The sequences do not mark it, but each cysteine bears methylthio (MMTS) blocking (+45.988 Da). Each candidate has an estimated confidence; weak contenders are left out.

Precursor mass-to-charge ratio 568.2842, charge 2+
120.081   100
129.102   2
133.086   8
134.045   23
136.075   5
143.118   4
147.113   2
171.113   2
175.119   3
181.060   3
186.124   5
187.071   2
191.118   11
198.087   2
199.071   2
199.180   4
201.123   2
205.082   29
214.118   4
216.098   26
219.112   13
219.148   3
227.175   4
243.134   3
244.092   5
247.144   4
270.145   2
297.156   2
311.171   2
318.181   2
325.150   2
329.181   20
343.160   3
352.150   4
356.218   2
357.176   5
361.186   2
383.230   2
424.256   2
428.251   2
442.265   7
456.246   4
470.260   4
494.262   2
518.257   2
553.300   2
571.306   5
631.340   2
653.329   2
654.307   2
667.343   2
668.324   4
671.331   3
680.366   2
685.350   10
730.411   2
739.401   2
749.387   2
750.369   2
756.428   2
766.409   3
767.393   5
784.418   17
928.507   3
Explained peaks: y1 +D at 134.045, y2 +A at 205.082, y3 +F at 352.150, b2 +SQ at 216.098, b3 +L at 329.181, b4 +L at 442.265, b5 +E at 571.306, b6 +N at 685.350, b7 +V at 784.418, y2-18 at 187.071, b2-18 at 198.087, b2-17 at 199.071, b3-18 at 311.171, b4-18 at 424.256, b5-18 at 553.300, b6-18 at 667.343, b6-17 at 668.324, b7-18 at 766.409, b7-17 at 767.393, a7 at 756.428, internal NV-28 at 186.124, internal FA-28 at 191.118, internal LL-28 at 199.180, internal NV at 214.118, internal FA at 219.112, internal VF-28 at 219.148, internal LL at 227.175, internal LE at 243.134, internal EN at 244.092, internal VF at 247.144, internal VFA at 318.181, internal ENV-18 at 325.150, internal ENV at 343.160, internal LLE at 356.218, internal LEN at 357.176, internal NVF at 361.186, internal LENV at 456.246, internal LLEN at 470.260, imm F at 120.081
Suggested sequence: SQLLENVFAD
Estimated confidence: confident, 99%
Theoretical neutral mass: 1134.5557 Da
Mass error: -1.6 ppm
Share of listed intensity explained: 85%
Bonds covered: 8 of 9
Source protein: Pyruvate dehydrogenase E1 component subunit alpha (AXG93_1052s1020, A0A176VU04)
Protein positions: 400-409
Protein's organism: Marchantia polymorpha
Observed mass: 1134.554 Da
Specificity: one end was not made by the enzyme
Order taken from the database: S1-Q2

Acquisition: The sample derives from Marchantia polymorpha. Peptides were generated by digestion with trypsin. For these measurements the instrument was Orbitrap Exploris 480 and fragmentation was done by HCD.